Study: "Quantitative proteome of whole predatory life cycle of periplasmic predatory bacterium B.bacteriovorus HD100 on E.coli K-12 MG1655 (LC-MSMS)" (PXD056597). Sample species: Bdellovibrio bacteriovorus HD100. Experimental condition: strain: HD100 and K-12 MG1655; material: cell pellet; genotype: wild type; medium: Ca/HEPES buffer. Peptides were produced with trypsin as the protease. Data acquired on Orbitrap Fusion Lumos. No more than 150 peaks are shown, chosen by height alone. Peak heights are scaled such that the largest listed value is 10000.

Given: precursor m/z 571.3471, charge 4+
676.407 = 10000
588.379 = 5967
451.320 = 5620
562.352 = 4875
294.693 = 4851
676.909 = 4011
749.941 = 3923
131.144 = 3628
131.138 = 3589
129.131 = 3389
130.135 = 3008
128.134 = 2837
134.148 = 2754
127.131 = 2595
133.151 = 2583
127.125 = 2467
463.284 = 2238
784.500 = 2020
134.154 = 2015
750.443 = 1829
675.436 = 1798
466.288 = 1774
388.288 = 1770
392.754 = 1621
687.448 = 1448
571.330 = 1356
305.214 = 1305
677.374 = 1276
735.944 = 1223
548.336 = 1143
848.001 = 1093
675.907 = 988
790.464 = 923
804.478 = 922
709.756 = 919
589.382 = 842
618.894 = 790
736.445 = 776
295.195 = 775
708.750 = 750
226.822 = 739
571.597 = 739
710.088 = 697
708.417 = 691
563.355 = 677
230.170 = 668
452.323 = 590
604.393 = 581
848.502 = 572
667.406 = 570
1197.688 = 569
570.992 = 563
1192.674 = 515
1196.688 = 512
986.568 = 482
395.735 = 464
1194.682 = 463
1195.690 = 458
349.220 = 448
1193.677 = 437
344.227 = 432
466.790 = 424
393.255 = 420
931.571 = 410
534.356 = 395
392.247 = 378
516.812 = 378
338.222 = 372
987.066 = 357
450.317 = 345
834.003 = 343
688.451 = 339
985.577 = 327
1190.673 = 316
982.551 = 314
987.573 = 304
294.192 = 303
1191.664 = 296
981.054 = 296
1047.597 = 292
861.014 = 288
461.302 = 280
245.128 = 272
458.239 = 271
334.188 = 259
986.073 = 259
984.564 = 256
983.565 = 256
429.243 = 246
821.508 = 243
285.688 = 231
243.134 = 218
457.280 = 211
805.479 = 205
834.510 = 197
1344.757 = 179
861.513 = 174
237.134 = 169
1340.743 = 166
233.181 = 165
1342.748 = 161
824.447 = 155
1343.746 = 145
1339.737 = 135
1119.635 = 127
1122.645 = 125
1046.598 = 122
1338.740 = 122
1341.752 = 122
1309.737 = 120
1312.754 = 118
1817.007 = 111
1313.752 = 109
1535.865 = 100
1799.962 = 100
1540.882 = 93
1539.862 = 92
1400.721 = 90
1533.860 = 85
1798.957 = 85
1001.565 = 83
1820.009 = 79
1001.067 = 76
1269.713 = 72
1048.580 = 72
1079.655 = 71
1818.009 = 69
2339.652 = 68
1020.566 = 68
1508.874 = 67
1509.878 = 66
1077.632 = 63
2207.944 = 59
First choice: [+304.2071]-SAVLEK[+304.2071]DFPVHK[+304.2071]
Est. probability: 0.99
Cleavages seen: 11 of 11 | Protein: Probable GTP-binding protein EngB (engB, Q6MPP2) | Location: 19-30 | Precursor neutral mass: 2281.359 Da
Marked peaks: 451.320 -> y1 | 588.379 -> y2 | 294.693 -> y2 2+ | 687.448 -> y3 | 344.227 -> y3 2+ | 784.500 -> y4 | 392.754 -> y4 2+ | 931.571 -> y5 | 466.288 -> y5 2+ | 1046.598 -> y6 | 861.014 -> y9 2+ | 392.247 -> b1 | 463.284 -> b2 | 562.352 -> b3 | 675.436 -> b4 | 804.478 -> b5 | 618.894 -> b6 2+ | 676.407 -> b7 2+ | 749.941 -> b8 2+ | 848.001 -> b10 2+ | 667.406 -> b7-H2O 2+ | 534.356 -> a3 | 237.134 -> VH internal | 243.134 -> LE internal | 245.128 -> FP internal | 334.188 -> PVH internal | 548.336 -> K[+304.2071]D internal | 790.464 -> LEK[+304.2071]D internal | 824.447 -> EK[+304.2071]DF internal | 305.214 -> intact tag | 127.125 -> tag reporter | 127.131 -> tag reporter | 128.134 -> tag reporter | 129.131 -> tag reporter | 130.135 -> tag reporter | 131.138 -> tag reporter | 131.144 -> tag reporter | 133.151 -> tag reporter | 134.148 -> tag reporter | 134.154 -> tag reporter | 295.195 -> y2 2+ iso1 | 393.255 -> y4 2+ iso1 | 452.323 -> y1 iso1 | 466.790 -> y5 2+ iso1 | 563.355 -> b3 iso1 | 589.382 -> y2 iso1 | 676.909 -> b7 2+ iso1 | 688.451 -> y3 iso1 | 750.443 -> b8 2+ iso1 | 805.479 -> b5 iso1 | 848.502 -> b10 2+ iso1 | 861.513 -> y9 2+ iso1